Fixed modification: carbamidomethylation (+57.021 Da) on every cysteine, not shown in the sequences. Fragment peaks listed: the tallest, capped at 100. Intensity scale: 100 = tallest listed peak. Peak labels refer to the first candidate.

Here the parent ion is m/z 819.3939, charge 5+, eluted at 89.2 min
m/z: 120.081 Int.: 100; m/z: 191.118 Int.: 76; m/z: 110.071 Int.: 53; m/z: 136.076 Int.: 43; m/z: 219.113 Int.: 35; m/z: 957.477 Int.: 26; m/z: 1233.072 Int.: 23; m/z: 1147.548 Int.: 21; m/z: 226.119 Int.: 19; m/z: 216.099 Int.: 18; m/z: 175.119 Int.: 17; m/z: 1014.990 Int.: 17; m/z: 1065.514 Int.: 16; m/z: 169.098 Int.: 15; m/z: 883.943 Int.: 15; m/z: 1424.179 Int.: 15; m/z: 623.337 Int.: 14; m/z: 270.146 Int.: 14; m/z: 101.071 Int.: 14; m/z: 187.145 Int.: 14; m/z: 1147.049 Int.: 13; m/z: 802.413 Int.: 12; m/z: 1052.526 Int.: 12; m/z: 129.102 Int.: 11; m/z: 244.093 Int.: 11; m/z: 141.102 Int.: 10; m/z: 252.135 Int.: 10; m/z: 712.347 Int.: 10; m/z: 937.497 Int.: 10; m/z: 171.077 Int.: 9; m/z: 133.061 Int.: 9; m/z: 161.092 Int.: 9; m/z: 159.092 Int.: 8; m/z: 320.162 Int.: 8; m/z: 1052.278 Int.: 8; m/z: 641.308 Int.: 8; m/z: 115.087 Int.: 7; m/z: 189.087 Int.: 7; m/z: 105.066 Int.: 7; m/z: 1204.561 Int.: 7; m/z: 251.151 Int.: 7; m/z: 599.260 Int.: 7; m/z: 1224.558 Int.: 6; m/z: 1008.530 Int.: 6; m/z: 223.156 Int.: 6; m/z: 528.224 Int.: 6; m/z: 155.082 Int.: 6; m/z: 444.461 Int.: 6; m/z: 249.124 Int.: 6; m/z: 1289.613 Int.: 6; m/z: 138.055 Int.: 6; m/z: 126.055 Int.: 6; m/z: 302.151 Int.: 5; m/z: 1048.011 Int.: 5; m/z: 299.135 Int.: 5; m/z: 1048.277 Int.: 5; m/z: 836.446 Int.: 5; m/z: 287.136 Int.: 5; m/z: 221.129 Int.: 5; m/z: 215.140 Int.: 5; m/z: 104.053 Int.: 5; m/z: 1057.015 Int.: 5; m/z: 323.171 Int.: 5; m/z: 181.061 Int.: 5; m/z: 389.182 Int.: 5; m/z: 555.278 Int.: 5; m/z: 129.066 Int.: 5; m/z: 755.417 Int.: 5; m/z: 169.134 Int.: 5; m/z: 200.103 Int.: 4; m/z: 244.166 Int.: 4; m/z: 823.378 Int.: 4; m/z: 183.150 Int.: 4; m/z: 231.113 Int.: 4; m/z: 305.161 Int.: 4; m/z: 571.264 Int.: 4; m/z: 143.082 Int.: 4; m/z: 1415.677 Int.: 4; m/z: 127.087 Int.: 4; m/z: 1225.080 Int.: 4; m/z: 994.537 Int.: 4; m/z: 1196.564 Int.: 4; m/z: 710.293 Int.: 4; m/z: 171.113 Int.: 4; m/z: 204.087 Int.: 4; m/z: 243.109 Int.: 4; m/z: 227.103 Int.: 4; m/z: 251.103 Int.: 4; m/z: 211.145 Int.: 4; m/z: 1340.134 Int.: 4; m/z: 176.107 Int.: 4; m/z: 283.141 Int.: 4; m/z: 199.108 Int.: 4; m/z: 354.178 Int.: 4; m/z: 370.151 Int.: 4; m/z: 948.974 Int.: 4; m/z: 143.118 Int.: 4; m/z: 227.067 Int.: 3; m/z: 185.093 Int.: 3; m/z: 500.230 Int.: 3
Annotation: y1 = 175.119; y5 = 623.337; y7 = 836.446; y8 = 937.497; y9 = 1008.530; y14^2 = 802.413; y15^2 = 883.943; y16^2 = 957.477; y17^2 = 1014.990; y18^2 = 1065.514; y19^2 = 1147.049; y20^2 = 1204.561; y21^2 = 1233.072; y22^2 = 1289.613; y23^2 = 1340.134; y25^2 = 1424.179; b2 = 219.113; b3 = 320.162; y2-NH3 = 305.161; y21-NH3^2 = 1224.558; y25-NH3^2 = 1415.677; b3-H2O = 302.151; b4-H2O = 389.182; a2 = 191.118; internal-PA-CO = 141.102; internal-IG-CO = 143.118; internal-TS-CO = 161.092; internal-PA = 169.098; internal-TS-H2O = 171.077; internal-IG = 171.113; internal-LP-CO = 183.150; internal-TI-CO = 187.145; internal-TS = 189.087; internal-QA = 200.103; internal-LP = 211.145; internal-TI = 215.140; internal-SQ = 216.099; internal-FT-CO = 221.129; internal-HL-CO = 223.156; internal-FT-H2O = 231.113; internal-FT = 249.124; internal-YS = 251.103; internal-HL = 251.151; internal-PAT-H2O = 252.135; internal-PAT = 270.146; internal-SQA = 287.136; internal-PATIGD = 555.278; immonium Q = 101.071; immonium M = 104.053; immonium H = 110.071; immonium F = 120.081; immonium Y = 136.076; y19^2 iso1 = 1147.548
Suggested sequence: AFTSQASATMHLPATIGDYTDFYSSRQHATNVGIMFR
Assignment confidence: 0.99
Modified residues: none
Theoretical neutral mass: 4091.9258 Da
Precursor error: +1.8 ppm
Bond coverage: 18 of 36
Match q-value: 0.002
Observed mass: 4091.933 Da
Order not fixed by the main ion series: A1-F2, S4-L12, P13-A14, S24-H28, N31-V32, G33-F36

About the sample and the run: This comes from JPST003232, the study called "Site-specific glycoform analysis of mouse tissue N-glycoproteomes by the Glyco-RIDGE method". The sample originates from Mus musculus. The protease used was trypsin. Measured on LTQ Orbitrap Velos.